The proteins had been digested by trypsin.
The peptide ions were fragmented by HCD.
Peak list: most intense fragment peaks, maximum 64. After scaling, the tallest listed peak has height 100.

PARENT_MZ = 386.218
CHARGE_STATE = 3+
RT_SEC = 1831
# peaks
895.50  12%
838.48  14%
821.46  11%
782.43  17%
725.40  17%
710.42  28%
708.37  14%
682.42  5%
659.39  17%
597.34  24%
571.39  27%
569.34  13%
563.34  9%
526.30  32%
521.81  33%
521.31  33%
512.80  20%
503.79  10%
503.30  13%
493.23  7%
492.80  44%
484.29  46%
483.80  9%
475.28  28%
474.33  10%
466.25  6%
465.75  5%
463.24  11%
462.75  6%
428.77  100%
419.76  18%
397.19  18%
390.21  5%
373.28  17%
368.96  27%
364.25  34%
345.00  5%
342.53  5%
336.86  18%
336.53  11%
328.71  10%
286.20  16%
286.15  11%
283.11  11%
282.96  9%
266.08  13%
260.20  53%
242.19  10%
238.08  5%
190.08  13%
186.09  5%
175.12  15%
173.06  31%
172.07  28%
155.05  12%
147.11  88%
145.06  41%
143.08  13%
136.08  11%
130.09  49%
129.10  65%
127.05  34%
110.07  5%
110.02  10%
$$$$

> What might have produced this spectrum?
* DGQERPTILK [99%]

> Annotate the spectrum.
428.77 = y7 2+; 147.11 = y1; 129.10 = y1-H2O; 260.20 = y2; 130.09 = y1-NH3; 484.29 = y8-NH3 2+; 492.80 = y8 2+; 145.06 = a2; 364.25 = y6 2+; 521.81 = y9 2+ isotope; 521.31 = y9 2+; 173.06 = b2; 571.39 = y5; 512.80 = y9-NH3 2+; 419.76 = y7-H2O 2+; 373.28 = y3; 286.20 = y5 2+; 155.05 = b2-H2O; 286.15 = internal-ER; 283.11 = b3-H2O; 242.19 = y2-H2O; 474.33 = y4; 483.80 = y8-H2O 2+; 186.09 = internal-GQ

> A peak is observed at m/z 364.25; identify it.
Peak at m/z 364.25, assigned y6 2+: the last 6 residues (RPTILK), charge 2+.

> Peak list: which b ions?
b2.

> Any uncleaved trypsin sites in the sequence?
None.